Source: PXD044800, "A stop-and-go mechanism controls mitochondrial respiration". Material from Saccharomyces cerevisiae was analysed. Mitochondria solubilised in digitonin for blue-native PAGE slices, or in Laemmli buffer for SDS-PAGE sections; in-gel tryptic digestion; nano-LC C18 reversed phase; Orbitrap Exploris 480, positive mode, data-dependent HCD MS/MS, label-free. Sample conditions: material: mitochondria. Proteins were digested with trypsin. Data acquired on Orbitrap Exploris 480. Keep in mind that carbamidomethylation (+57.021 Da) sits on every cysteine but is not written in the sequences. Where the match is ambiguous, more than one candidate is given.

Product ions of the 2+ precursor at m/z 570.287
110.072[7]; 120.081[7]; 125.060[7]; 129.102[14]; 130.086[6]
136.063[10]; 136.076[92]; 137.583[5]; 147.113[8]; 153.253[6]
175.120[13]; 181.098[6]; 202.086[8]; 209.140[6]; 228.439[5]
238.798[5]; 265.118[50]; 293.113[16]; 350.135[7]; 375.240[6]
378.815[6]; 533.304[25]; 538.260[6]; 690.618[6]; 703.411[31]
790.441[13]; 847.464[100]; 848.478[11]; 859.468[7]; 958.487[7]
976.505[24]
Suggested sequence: YEGSGLSAVTR (0.99)
Modifications: none | Chemical formula: C48H78N14O18 | Calculated mass: 1138.5619 Da | Bonds covered: 6 of 10 | Source protein: Uncharacterized mitochondrial outer membrane protein YDR381C-A (YDR381C-A, Q3E6R5) | Protein's organism: Saccharomyces cerevisiae
Explained peaks:
Imm-Y 136.076
y1 175.120
a2 265.118
b2 293.113
b3 350.135
y5 533.304
y7 703.411
y8 790.441
y9 847.464
y10-H2O 958.487
y10 976.505